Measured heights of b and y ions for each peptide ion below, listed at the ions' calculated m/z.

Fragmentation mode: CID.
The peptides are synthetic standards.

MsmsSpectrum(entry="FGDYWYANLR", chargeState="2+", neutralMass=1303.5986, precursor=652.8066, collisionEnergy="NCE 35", msms=[(205.097, 2, "b2"), (288.203, 5, "y2"), (320.124, 24, "b3"), (402.246, 16, "y3"), (473.283, 45, "y4"), (483.187, 13, "b4"), (493.248, 2, "y7++"), (550.762, 4, "y8++"), (579.272, 1, "y9++"), (636.346, 100, "y5"), (669.267, 28, "b5"), (822.426, 83, "y6"), (832.330, 17, "b6"), (903.367, 8, "b7"), (985.489, 19, "y7"), (1017.410, 2, "b8"), (1100.516, 10, "y8"), (1130.494, 3, "b9"), (1157.537, 5, "y9")])

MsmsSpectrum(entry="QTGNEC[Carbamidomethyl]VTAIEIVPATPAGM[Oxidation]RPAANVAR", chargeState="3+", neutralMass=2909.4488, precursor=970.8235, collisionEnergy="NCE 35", msms=[(530.305, 2, "y5"), (613.825, 8, "y12++"), (664.349, 4, "y13++"), (690.251, 1, "b6"), (698.394, 2, "y7"), (699.867, 1, "y14++"), (748.394, 100, "y15++"), (789.320, 3, "b7"), (797.928, 31, "y16++"), (854.495, 22, "y8"), (890.367, 2, "b8"), (918.991, 48, "y18++"), (1011.052, 23, "y20++"), (1058.552, 5, "y10"), (1061.576, 48, "y21++"), (1074.488, 2, "b10"), (1111.110, 13, "y22++"), (1191.083, 23, "b23++"), (1203.531, 1, "b11"), (1255.646, 6, "y24++"), (1312.668, 3, "y25++"), (1316.615, 1, "b12"), (1341.179, 14, "y26++"), (1398.727, 4, "y14"), (1415.683, 5, "b13")])

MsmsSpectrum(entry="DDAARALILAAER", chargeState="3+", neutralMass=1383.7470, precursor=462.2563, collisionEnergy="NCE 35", msms=[(175.119, 3, "y1"), (223.622, 4, "y4++"), (231.061, 7, "b2"), (280.164, 39, "y5++"), (300.640, 2, "b6++"), (302.098, 2, "b3"), (304.162, 11, "y2"), (336.706, 12, "y6++"), (357.182, 28, "b7++"), (375.199, 71, "y3"), (393.248, 2, "y7++"), (413.725, 76, "b8++"), (428.766, 1, "y8++"), (446.236, 100, "y4"), (470.267, 85, "b9++"), (505.785, 85, "b10++"), (529.237, 4, "b5"), (541.304, 14, "b11++"), (542.335, 22, "y10++"), (559.320, 74, "y5"), (577.854, 57, "y11++"), (600.274, 7, "b6"), (605.825, 3, "b12++"), (635.367, 1, "y12++"), (672.404, 19, "y6"), (713.358, 30, "b7"), (826.442, 51, "b8"), (939.526, 4, "b9")])

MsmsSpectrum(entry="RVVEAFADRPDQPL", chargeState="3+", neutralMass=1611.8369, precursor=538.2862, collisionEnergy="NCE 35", msms=[(229.155, 13, "y2"), (387.219, 2, "b7++"), (456.233, 2, "y8++"), (522.783, 5, "b9++"), (529.767, 2, "y9++"), (555.325, 1, "b5"), (569.293, 2, "y5"), (628.823, 2, "b11++"), (692.852, 100, "b12++"), (702.393, 1, "b6"), (741.378, 4, "b13++"), (840.421, 1, "y7")])

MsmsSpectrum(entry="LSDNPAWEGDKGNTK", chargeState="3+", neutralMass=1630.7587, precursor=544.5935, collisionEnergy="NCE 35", msms=[(201.123, 4, "b2"), (316.150, 1, "b3"), (360.188, 3, "y7++"), (424.709, 1, "y8++"), (430.193, 4, "b4"), (517.749, 3, "y9++"), (527.246, 3, "b5"), (553.267, 2, "y10++"), (601.794, 19, "y11++"), (658.815, 9, "y12++"), (716.329, 100, "y13++"), (719.368, 2, "y7"), (759.845, 63, "y14++")])